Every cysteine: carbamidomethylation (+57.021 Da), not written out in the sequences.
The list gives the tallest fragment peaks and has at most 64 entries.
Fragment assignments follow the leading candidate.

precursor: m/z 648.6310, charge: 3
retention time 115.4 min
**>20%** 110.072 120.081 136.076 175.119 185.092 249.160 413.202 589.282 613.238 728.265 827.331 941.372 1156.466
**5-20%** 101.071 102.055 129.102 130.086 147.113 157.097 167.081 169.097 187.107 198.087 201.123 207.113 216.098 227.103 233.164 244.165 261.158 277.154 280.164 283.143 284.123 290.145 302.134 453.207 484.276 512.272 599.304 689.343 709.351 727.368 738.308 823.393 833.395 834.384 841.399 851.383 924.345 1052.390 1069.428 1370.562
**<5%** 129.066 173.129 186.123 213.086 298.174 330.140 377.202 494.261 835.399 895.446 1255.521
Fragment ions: imm(Q) (101.071), imm(Y) (136.076), int PS-CO (157.097), int PS-H2O (167.081), int VS-H2O (169.097), int SI-CO (173.129), y1 (175.119), int PS (185.092), int VS (187.107), int SQ-H2O (198.087), int SI (201.123), int SQ (216.098), a2 (249.160), b2 (277.154), int LPS-H2O (280.164), int DVS-H2O (284.123), y2 (290.145), int LPS (298.174), int DVS (302.134), int SQN (330.140), int PSID (413.202), y3 (453.207), int PSIDV (512.272), int PSIDVS (599.304), y4 (613.238), b6 (689.343), y5 (728.265), y6 (827.331), y7-NH3 (924.345), y7 (941.372), y8 (1069.428), y9 (1156.466), y10 (1255.521), y11 (1370.562)
Top candidate: YLPSIDVSQNVDCYDR 99%
PTMs: only the fixed ones; Chemical formula: C83H126N22O30S; Precursor mass error: -1.0 ppm; Source protein: General odorant-binding protein 45 (Obp45, Q16S34); Protein's organism: Aedes aegypti

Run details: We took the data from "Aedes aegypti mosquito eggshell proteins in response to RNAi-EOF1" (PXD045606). The sample material stems from Aedes aegypti aegypti. The sample: material: eggshell from mature ovarian follicles; extract: 6 M guanidine hydrochloride extraction, gel band; time: 4 days after blood meal. Digestion enzyme: trypsin. Mass spectrometer used: Q Exactive Plus.